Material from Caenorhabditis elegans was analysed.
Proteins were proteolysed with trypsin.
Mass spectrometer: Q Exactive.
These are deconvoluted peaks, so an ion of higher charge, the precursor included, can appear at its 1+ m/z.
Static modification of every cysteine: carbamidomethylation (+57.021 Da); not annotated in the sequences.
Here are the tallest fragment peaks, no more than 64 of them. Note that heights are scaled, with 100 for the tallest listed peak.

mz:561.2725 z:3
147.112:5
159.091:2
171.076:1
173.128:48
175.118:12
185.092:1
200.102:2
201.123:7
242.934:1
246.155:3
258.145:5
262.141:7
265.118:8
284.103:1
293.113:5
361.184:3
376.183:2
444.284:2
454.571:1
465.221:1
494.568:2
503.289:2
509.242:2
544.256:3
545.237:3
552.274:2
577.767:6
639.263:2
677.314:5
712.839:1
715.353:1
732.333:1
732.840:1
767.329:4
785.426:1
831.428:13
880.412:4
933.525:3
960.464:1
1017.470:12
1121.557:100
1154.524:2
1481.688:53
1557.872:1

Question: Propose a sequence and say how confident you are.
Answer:
- SLGAAQHHLQYDADR, probability 0.99

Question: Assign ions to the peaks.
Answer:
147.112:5 [?]
159.091:2 [?]
171.076:1 [?]
173.128:48 [a2]
175.118:12 [y1]
185.092:1 [?]
200.102:2 [int(AQ)]
201.123:7 [b2]
242.934:1 [?]
246.155:3 [?]
258.145:5 [b3]
262.141:7 [?]
265.118:8 [?]
284.103:1 [?]
293.113:5 [?]
361.184:3 [y3]
376.183:2 [?]
444.284:2 [?]
454.571:1 [?]
465.221:1 [?]
494.568:2 [y13³⁺]
503.289:2 [?]
509.242:2 [y8²⁺]
544.256:3 [?]
545.237:3 [?]
552.274:2 [?]
577.767:6 [y9²⁺]
639.263:2 [y5]
677.314:5 [y11²⁺]
712.839:1 [y12²⁺]
715.353:1 [?]
732.333:1 [y13-H2O²⁺]
732.840:1 [y13-NH3²⁺]
767.329:4 [y6]
785.426:1 [?]
831.428:13 [?]
880.412:4 [y7]
933.525:3 [?]
960.464:1 [?]
1017.470:12 [y8]
1121.557:100 [?]
1154.524:2 [y9]
1481.688:53 [y13]
1557.872:1 [?]